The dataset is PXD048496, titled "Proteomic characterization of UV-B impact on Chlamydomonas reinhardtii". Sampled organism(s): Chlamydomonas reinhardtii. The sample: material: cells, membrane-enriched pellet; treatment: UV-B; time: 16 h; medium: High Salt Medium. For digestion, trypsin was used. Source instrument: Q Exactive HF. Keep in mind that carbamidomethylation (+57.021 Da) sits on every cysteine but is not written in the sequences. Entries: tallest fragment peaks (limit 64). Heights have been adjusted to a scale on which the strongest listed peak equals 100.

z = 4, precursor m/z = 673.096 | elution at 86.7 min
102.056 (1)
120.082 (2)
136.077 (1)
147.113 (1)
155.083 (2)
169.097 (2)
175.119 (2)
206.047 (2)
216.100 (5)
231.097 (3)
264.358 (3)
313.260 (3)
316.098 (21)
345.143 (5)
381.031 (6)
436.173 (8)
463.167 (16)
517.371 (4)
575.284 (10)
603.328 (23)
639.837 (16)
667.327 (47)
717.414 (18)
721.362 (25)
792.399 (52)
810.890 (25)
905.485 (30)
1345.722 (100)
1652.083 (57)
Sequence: AINTEVIGASIDSQFTHLAFSNTPR
Match probability: 60%
Neutral mass: 2688.355 Da
Matched peaks: 102.056 -> immonium E | 120.082 -> immonium F | 175.119 -> y(1) | 216.100 -> internal GAS | 345.143 -> internal NTE | 721.362 -> y(6) | 792.399 -> y(7) | 810.890 -> y(14)++ | 905.485 -> y(8)